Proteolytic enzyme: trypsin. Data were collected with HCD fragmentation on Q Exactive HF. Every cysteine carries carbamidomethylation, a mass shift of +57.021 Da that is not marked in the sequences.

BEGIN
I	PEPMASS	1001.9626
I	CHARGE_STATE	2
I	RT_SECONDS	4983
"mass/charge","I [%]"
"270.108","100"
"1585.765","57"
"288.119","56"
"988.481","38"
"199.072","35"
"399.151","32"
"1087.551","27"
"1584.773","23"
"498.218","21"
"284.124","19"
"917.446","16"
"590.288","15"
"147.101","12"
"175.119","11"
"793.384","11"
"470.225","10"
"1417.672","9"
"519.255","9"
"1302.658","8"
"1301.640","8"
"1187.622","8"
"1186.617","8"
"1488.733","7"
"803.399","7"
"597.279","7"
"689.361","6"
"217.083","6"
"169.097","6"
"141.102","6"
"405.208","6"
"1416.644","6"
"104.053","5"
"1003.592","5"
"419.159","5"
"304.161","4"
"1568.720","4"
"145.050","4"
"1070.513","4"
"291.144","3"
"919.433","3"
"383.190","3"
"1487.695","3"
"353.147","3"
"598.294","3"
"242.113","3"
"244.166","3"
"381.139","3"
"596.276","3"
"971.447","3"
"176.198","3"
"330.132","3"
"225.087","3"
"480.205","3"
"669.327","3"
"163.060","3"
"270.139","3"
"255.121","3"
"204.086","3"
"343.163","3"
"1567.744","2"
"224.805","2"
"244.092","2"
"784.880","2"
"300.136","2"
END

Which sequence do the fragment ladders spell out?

The precursor at m/z 1001.9626, charge 2+, has a neutral mass of 2001.911 Da.

y ions read from the C-terminal end; the starting point is water plus a proton (19.018):
y1 175.119: +156.101 = R
y2 304.161: +129.042 = E
y3 405.208: +101.047 = T
y4 519.255: +114.047 = N
y5 590.288: +71.033 = A
y6 689.361: +99.073 = V
y7 803.399: +114.038 = N
y8 917.446: +114.047 = N
y9 988.481: +71.035 = A
y10 1087.551: +99.070 = V
y11 1186.617: +99.066 = V
y12 1301.640: +115.023 = D
y14 1487.695: +186.055 = possibly A + D, or E + G (order not shown)
From the end of the y ladder to the whole peptide (MH+): 515.22 = a gap of unknown composition

b ladder as read from the N-terminus, with a proton (1.007) as the base:
b2 217.083: +216.076 = possibly D + T, or E + S (order not shown)
b3 288.119: +71.036 = A
b4 419.159: +131.040 = M

Across the two ladders, b 419.159 to the complement of y 1487.695: 97.07 = P

From these steps alone: [216.076]AMP[186.055]DVVANNVANTER.

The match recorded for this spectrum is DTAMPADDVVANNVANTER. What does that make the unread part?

Gap 216.076 -> DT (216.075)
Gap 186.055 -> AD (186.064)
Whole peptide: calculated 2001.906 Da, measured 2001.911.

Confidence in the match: 0.99
Peak annotations: y1+ at 175.119, y2+ at 304.161, y3+ at 405.208, y4+ at 519.255, y5+ at 590.288, y6+ at 689.361, y7+ at 803.399, y8+ at 917.446, y9+ at 988.481, y10+ at 1087.551, y11+ at 1186.617, y12+ at 1301.640, y14+ at 1487.695, y15+ at 1584.773, b2+ at 217.083, b3+ at 288.119, b4+ at 419.159, y9-NH3+ at 971.447, y10-NH3+ at 1070.513, y15-NH3+ at 1567.744, b2-H2O+ at 199.072, b3-H2O+ at 270.108, int. PA-CO at 141.102, int. PA at 169.097, int. PAD at 284.124, int. AMP at 300.136, int. DDV at 330.132, int. PADD at 399.151, int. PADDV at 498.218, immonium M at 104.053, y11+ isotope at 1187.622